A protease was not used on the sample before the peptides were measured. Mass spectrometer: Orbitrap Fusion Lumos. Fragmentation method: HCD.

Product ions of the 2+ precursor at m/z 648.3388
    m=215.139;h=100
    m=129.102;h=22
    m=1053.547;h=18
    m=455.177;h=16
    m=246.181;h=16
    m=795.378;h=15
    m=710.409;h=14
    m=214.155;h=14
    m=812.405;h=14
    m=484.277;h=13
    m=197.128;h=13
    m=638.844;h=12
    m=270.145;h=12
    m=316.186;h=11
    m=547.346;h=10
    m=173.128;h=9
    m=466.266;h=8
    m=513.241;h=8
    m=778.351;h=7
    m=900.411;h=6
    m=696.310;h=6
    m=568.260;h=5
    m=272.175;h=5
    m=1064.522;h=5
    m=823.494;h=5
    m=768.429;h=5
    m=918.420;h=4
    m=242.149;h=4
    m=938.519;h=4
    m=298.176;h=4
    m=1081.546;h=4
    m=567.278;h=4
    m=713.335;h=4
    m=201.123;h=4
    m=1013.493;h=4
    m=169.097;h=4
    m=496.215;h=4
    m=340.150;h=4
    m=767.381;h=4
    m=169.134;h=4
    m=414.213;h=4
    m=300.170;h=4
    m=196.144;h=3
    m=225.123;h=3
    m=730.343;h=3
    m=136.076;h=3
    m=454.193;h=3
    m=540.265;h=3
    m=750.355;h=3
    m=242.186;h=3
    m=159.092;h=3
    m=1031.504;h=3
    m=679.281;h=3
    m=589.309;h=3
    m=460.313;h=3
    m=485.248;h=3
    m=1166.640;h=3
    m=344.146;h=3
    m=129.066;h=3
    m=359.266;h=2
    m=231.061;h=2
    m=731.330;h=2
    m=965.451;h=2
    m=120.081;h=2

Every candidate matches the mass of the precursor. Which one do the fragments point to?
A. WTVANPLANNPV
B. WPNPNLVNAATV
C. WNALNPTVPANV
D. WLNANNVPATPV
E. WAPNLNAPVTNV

D = WLNANNVPATPV. b and y ion matches: 2 for A, 0 for B, 1 for C, 9 for D and 1 for E.

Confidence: 99%
Explained peaks: 159.092 immonium W, 169.097 PA internal, 197.128 y2-H2O, 215.139 y2, 270.145 PAT internal, 272.175 a2, 298.176 y3-H2O, 300.170 b2, 316.186 y3, 414.213 b3, 466.266 y5-H2O, 484.277 y5, 485.248 b4, 696.310 b6-NH3, 713.335 b6, 795.378 b7-NH3, 812.405 b7, 1064.522 b10-NH3, 1081.546 b10
Probably co-isolated: QIDDLYSTIKV, 2+, precursor 647.85. Ions: 242.149 b2, 246.181 y2, 359.266 y3, 460.313 y4, 547.346 y5, 710.409 y6, 823.494 y7, 938.519 y8, 1053.547 y9